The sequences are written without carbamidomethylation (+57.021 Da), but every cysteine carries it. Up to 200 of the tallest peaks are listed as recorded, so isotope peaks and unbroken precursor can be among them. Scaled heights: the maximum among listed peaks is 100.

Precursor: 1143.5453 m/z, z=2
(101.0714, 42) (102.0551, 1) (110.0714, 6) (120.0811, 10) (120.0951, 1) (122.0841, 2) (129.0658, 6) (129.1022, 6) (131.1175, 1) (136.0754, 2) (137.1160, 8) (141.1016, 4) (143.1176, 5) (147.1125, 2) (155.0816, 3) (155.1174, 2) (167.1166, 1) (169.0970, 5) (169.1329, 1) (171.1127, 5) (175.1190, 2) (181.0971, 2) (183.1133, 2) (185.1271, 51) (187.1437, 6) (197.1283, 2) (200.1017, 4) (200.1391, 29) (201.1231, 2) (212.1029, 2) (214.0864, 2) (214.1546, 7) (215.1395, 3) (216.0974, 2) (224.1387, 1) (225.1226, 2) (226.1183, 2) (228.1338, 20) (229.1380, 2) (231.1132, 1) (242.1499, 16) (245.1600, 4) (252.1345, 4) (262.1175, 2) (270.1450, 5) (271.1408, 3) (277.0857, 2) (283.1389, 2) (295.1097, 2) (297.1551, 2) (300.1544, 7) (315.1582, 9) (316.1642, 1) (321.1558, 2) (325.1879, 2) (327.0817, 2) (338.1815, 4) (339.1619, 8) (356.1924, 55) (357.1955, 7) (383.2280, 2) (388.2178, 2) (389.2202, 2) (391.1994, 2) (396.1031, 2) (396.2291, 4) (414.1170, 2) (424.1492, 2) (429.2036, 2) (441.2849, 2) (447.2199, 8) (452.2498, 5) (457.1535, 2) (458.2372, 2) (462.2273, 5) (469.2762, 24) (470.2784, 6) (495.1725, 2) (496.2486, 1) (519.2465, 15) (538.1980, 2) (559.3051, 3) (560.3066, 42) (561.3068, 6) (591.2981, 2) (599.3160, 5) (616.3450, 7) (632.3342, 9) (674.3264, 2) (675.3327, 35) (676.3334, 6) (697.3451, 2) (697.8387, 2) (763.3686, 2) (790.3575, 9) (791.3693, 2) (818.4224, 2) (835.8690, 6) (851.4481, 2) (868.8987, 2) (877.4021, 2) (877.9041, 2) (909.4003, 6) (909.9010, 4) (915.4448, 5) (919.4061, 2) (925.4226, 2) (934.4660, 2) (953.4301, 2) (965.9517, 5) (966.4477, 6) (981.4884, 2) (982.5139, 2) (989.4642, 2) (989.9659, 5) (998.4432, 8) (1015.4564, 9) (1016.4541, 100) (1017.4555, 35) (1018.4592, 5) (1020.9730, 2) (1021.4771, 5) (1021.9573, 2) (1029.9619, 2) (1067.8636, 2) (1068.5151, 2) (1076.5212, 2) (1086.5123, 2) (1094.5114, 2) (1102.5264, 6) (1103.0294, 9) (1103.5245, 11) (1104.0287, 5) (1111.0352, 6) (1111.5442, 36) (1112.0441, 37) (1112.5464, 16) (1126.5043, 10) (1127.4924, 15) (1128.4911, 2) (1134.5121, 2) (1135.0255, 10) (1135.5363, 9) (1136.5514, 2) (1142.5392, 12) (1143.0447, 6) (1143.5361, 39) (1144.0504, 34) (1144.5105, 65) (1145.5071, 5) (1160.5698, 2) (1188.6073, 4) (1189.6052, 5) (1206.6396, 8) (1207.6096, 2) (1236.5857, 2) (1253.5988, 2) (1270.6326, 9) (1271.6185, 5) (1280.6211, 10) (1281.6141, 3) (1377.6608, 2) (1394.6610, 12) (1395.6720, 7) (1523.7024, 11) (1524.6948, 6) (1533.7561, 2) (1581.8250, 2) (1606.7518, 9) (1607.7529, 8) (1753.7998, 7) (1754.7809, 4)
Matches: {"NLQLFM[+15.9949]ENK[+8.0142]QPEDDLFDR[+10.0083]": "99%"}
Modified residues: oxidation on M6, a heavy SILAC label on K9 and a heavy SILAC label on R18; Elemental formula: C86[13C]12H150N20[15N]6O34S; Calculated monoisotopic mass: 2285.0753 Da; Mass error: +0.3 ppm; Explained intensity: 66%; Bonds covered: 16 of 17; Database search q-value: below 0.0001; Organism: Homo sapiens; Residues whose order the peaks leave open: K9-Q10
What each peak is: 185.1271: y(1), 300.1544: y(2), 447.2199: y(3), 560.3066: y(4), 675.3327: y(5), 790.3575: y(6), 919.4061: y(7), 1016.4541: y(8), 1280.6211: y(10), 1394.6610: y(11), 697.8387: y(11)²⁺, 1523.7024: y(12), 835.8690: y(13)²⁺, 909.4003: y(14)²⁺, 965.9517: y(15)²⁺, 1086.5123: y(17)²⁺, 228.1338: b(2), 356.1924: b(3), 469.2762: b(4), 616.3450: b(5), 1270.6326: b(10), 167.1166: y(1)-H2O, 998.4432: y(8)-H2O, 1126.5043: y(9)-H2O, 1127.4924: y(9)-NH3, 1606.7518: y(13)-CH4SO, 1020.9730: y(16)-H2O²⁺, 1021.4771: y(16)-NH3²⁺, 338.1815: b(3)-H2O, 339.1619: b(3)-NH3, 452.2498: b(4)-NH3, 599.3160: b(5)-NH3, 1206.6396: b(10)-CH4SO, 1253.5988: b(10)-NH3, 200.1391: a(2), 441.2849: a(4), 1111.5442: p-CH4SO²⁺, 1135.0255: p-NH3²⁺, 1143.5361: p²⁺, 214.1546: internal LQ-CO, 226.1183: internal QP, 242.1499: internal LQ, 277.0857: internal M[+15.9949]E, 295.1097: internal FM[+15.9949], 389.2202: internal QLF, 457.1535: internal PEDD, 538.1980: internal FM[+15.9949]EN, 101.0714: imm. Q, 102.0551: imm. E, 120.0811: imm. F, 229.1380: b(2)+i, 357.1955: b(3)+i, 470.2784: b(4)+i, 561.3068: y(4)+i, 676.3334: y(5)+i, 909.9010: y(14)²⁺+i, 966.4477: y(15)²⁺+i, 1017.4555: y(8)+i, 1018.4592: y(8)+2i, 1112.0441: p-CH4SO²⁺+i, 1112.5464: p-CH4SO²⁺+2i, 1128.4911: y(9)-NH3+i, 1135.5363: p-NH3²⁺+i, 1281.6141: y(10)+i, 1395.6720: y(11)+i, 1524.6948: y(12)+i, 1607.7529: y(13)-CH4SO+i

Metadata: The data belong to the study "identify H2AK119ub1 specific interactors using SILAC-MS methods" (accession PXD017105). The sample was sourced from Homo sapiens. Sample details: strain: HEK293T; material: nuclear extract pull-down; extract: mononucleosome pull-down, in-gel digest; bait: H2AK119ub1 mononucleosome and unmodified H2A mononucleosome mixed. Digest: trypsin. The instrument was Q Exactive, and the fragmentation method was HCD.